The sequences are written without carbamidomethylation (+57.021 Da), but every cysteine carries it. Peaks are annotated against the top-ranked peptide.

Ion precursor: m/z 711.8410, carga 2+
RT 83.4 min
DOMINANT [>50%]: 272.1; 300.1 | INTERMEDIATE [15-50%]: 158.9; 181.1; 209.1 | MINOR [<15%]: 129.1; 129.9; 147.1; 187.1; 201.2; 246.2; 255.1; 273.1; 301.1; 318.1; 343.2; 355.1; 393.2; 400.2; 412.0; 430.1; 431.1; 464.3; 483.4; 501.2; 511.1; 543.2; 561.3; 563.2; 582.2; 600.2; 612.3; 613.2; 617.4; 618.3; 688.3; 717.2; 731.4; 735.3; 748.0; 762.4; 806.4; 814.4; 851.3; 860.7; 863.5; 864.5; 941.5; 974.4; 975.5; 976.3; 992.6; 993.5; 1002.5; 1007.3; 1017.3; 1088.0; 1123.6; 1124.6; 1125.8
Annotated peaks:
147.1,y1
246.2,y2
393.2,y3
464.3,y4
563.2,y5
735.3,y7
806.4,y8
863.5,y9
992.6,y10
1123.6,y11
187.1,b1
300.1,b2
431.1,b3
617.4,b5
688.3,b6
129.1,y1-H2O
975.5,y10-NH3
158.9,a1
272.1,a2
864.5,y9 isotope
993.5,y10 isotope
1124.6,y11 isotope
Best match: [+26.0157]-CLMEGAGDVAFVK
Match probability: 0.90
Modified residues: an acetaldehyde adduct on the N-terminus
Monoisotopic mass: 1421.6683 Da
Error: -0.6 ppm
Matched intensity: 58%
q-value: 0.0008
Protein's organism: Bos taurus

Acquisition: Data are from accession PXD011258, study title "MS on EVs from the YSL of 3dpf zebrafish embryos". Sample origin: Danio rerio. The sample was digested using trypsin. The spectra come from LTQ Orbitrap, and fragmentation was by HCD. Fragments were measured at unit resolution, so match them within 0.5 m/z.